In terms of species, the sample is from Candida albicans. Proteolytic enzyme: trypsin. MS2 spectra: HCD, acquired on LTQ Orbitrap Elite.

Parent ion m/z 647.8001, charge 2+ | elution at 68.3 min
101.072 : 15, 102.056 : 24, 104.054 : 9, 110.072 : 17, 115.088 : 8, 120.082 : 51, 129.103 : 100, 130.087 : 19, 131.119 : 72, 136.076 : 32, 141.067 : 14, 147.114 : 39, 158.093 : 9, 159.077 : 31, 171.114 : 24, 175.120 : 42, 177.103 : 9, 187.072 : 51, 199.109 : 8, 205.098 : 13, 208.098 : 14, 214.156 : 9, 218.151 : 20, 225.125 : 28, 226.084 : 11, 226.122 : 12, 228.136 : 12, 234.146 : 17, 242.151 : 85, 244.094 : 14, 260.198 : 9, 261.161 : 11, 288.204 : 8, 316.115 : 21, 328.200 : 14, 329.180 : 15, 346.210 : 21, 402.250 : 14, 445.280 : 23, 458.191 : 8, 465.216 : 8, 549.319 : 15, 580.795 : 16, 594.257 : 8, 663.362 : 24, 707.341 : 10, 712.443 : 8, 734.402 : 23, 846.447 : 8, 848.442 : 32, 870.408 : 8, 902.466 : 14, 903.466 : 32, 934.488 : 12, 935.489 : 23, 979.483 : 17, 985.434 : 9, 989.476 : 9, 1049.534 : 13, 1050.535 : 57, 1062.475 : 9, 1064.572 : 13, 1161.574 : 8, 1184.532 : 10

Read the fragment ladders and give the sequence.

Neutral precursor mass: 1293.586 Da, from m/z 647.8001 at charge 2+.

y ions read from the C-terminal end; the starting point is water plus a proton (19.018):
y1 175.120: +156.102 = R
y2 288.204: +113.084 = L/I
y 402.250: +114.046 = perhaps N, or G + G
y 549.319: +147.069 = F
y 663.362: +114.043 = N
y 734.402: +71.040 = A
y 848.442: +114.040 = N
y 979.483: +131.041 = M
Delta mass, final y ion to intact peptide (MH+): 315.11 = a gap that could be E + W

With a proton (1.007) as the starting point, the b ladder from the N-terminus reads:
b 187.072: +186.065 = a gap that could be W, or A + D, or E + G
b 316.115: +129.043 = E

The steps fix (186.065 Da)EMNANF(114.046 Da)LR, where a mass stands for residues that they leave open. I and L are not distinguished.

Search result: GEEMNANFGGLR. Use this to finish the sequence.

GE accounts for the 186.065 gap (calc. 186.064).
GG accounts for the 114.046 gap (calc. 114.043).
The whole peptide comes to 1293.577 Da, against 1293.586 measured.

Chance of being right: 99%
Fragment assignments:
175.120  y1
288.204  y2
402.250  y4
549.319  y5
663.362  y6
734.402  y7
848.442  y8
979.483  y9
187.072  b2
316.115  b3
158.093  y1-17
328.200  y3-17
159.077  a2
228.136  internal GGL
102.056  E immonium
104.054  M immonium
120.082  F immonium